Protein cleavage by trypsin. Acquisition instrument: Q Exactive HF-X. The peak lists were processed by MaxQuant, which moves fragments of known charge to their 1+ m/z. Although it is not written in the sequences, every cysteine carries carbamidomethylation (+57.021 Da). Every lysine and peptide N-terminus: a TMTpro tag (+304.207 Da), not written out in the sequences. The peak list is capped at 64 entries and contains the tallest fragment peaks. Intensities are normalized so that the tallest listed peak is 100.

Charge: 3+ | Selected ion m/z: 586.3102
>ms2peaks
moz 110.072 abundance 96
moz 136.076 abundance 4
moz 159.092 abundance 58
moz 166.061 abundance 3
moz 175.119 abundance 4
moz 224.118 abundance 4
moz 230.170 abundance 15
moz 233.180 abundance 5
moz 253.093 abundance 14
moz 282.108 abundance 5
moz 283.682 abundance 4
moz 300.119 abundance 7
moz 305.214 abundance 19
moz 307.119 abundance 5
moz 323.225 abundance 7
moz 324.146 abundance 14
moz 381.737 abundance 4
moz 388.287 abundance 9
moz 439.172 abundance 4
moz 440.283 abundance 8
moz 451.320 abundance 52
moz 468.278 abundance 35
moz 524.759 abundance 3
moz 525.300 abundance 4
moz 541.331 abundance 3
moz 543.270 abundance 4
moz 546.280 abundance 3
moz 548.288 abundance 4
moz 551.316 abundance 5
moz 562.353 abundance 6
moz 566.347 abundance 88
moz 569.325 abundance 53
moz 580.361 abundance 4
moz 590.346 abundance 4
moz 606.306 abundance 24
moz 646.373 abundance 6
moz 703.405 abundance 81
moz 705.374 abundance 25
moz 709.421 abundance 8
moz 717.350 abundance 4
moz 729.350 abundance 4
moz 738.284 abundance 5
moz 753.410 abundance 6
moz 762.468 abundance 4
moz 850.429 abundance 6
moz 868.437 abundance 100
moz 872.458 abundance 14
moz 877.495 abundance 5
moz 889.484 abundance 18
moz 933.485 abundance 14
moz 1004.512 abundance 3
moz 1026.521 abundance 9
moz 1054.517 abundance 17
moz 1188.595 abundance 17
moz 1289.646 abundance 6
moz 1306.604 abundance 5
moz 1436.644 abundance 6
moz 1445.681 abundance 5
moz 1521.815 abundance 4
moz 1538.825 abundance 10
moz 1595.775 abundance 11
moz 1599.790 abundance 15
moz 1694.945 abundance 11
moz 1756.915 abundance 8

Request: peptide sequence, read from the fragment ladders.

The precursor sits at m/z 586.3102 with charge 3+, so the neutral mass is 1755.909 Da.

Take water plus a proton (19.018) as the start and read the y series from the C-terminus:
y1 451.320: +432.302 = K(+304.21)
y2 566.347: +115.027 = D
y3 703.405: +137.058 = H
y4 889.484: +186.079 = W
y5 1004.512: +115.028 = D
y7 1188.595: +184.083 = a gap that may be P + S (this step gives no order)
y8 1289.646: +101.051 = T
Whole peptide (MH+) minus the last y ion: 467.27 = Y with the terminal +304.21

b series, N-terminal residue first, counted from a proton (1.007):
b1 468.278: +467.271 = Y with the terminal +304.21
b2 569.325: +101.047 = T
b4 753.410: +184.085 = a gap that may be P + S (this step gives no order)
b5 868.437: +115.027 = D
b6 1054.517: +186.080 = W
b8 1306.604: +252.087 = a gap that may be D + H (this step gives no order)
Step from the last b ion to MH+ less water: 432.30 = K(+304.21)

Combined: YT<184.085>DWHDK. These steps give only the mass of each gap.

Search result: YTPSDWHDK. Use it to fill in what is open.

184.085 Da is PS, whose residues add up to 184.085.
Its calculated mass is 1755.908 Da, and the precursor gives 1755.909.

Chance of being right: 0.99
Annotation: immonium H at 110.072, immonium Y at 136.076, immonium W at 159.092, int HD at 253.093, int PSD-H2O at 282.108, int PSD at 300.119, cleaved tag at 305.214, int WH at 324.146, int DWH at 439.172, a1 at 440.283, y1 at 451.320, b1 at 468.278, a2 at 541.331, y6^2+ at 546.280, b2-H2O at 551.316, y2 at 566.347, b2 at 569.325, y3 at 703.405, int PSDWHD at 738.284, b4 at 753.410, b5-H2O at 850.429, b5 at 868.437, y4-NH3 at 872.458, y4 at 889.484, y5 at 1004.512, a6 at 1026.521, b6 at 1054.517, y7 at 1188.595, y8 at 1289.646, b8 at 1306.604, prec at 1756.915